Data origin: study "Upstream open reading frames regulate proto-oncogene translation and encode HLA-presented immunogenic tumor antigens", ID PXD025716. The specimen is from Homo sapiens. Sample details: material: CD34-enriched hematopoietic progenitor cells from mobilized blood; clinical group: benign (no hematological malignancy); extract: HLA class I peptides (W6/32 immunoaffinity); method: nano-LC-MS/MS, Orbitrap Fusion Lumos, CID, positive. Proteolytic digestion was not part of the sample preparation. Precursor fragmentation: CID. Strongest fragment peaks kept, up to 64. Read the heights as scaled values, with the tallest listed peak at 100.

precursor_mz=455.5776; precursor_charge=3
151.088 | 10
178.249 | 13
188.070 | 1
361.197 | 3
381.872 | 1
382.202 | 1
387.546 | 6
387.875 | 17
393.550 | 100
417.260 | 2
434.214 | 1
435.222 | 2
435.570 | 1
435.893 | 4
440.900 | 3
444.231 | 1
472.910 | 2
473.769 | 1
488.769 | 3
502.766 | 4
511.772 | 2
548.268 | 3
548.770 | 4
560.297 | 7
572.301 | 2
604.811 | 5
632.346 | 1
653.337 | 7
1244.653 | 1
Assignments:
  361.197 y2
  417.260 b3
  502.766 b8^2+
  548.268 y8^2+
  548.770 y8^2+ 13C
  572.301 b9-17^2+
  604.811 y9^2+
  632.346 b5
Potential peptides:
1. RIFTNSRERW | highly likely
Modified residues: none | Mass error: +0.0 ppm | Matched intensity: 12% | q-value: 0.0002 | Source protein: T-cell acute lymphocytic leukemia protein 1 (TAL1, P17542) | Neutral mass: 1363.711 Da | Stretches of unproven order: T4-N5, S6-E8, R9-W10